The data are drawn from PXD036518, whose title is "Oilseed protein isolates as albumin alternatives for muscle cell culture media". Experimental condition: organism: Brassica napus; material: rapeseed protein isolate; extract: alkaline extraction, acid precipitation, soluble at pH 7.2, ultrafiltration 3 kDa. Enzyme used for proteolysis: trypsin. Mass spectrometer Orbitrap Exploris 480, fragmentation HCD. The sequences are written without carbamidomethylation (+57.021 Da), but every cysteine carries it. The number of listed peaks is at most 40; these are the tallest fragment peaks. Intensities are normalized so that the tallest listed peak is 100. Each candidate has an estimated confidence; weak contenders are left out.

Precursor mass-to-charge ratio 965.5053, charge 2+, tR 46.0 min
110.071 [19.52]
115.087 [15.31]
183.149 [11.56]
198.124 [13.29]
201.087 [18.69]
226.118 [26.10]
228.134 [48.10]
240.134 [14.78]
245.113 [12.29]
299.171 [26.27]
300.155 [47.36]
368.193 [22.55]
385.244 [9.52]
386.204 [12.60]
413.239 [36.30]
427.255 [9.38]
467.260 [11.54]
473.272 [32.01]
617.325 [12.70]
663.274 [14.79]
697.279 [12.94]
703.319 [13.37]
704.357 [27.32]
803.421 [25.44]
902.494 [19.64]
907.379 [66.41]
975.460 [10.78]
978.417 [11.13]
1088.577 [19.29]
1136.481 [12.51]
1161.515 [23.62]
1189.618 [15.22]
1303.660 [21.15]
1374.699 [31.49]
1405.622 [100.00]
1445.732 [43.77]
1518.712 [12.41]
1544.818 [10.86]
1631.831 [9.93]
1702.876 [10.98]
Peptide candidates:
  VQASVAANTWVVSGSPQTK | near certain
Theoretical neutral mass: 1928.9956 Da
Precursor mass error: +0.2 ppm
Share of listed intensity explained: 48%
Backbone bonds with an ion: 13 of 18
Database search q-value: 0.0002
Measured neutral mass: 1928.996 Da
Stretches of unproven order: V1-Q2, G14-S15, P16-K19
Ions assigned: 198.124 = PQ-CO internal | 226.118 = PQ internal | 228.134 = b2 | 299.171 = b3 | 368.193 = b4-H2O | 386.204 = b4 | 467.260 = b5-H2O | 473.272 = y4 | 617.325 = y6 | 704.357 = y7 | 803.421 = y8 | 902.494 = y9 | 1088.577 = y10 | 1189.618 = y11 | 1303.660 = y12 | 1374.699 = y13 | 1445.732 = y14 | 1544.818 = y15 | 1631.831 = y16 | 1702.876 = y17